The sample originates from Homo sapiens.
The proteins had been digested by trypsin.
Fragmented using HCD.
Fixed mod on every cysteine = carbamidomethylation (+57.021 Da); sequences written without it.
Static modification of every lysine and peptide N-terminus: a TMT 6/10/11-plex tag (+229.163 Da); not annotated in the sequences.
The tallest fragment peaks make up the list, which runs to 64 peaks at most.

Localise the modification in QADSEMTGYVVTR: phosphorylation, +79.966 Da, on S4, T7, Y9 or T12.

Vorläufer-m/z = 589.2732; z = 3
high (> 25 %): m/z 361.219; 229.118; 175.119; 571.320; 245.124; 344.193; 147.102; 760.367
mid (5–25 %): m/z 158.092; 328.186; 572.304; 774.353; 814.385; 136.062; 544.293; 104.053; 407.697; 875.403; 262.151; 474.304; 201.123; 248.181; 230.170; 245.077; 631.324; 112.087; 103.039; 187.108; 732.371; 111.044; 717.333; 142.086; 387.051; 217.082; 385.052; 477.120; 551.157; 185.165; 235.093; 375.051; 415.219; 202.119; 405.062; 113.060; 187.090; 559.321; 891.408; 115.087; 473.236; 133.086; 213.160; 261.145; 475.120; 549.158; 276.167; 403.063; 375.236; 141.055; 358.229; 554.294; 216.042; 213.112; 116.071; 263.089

The modification lies on Y9, hence QADSEMTGY(+79.97)VVTR. Judged by y5 at 717.333 and y6 at 774.353, the fit is to Y9 and not to T7. Fits Y9, not T12: y2 at 276.167, y3 at 375.236 and y4 at 474.304. For b5 at 760.367, y6 at 774.353 and y7 at 875.403, Y9 gives a match and placement on S4 gives none.

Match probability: 0.99
Annotated peaks: immonium M = 104.053, immonium R-NH3 = 112.087, y1-NH3 = 158.092, y1 = 175.119, immonium Y(ph) = 216.042, whole tag = 230.170, y2 = 276.167, b1 = 358.229, y3 = 375.236, y4 = 474.304, b3 = 544.293, b4 = 631.324, y5 = 717.333, a5 = 732.371, b5 = 760.367, y6 = 774.353, y7 = 875.403, b6 = 891.408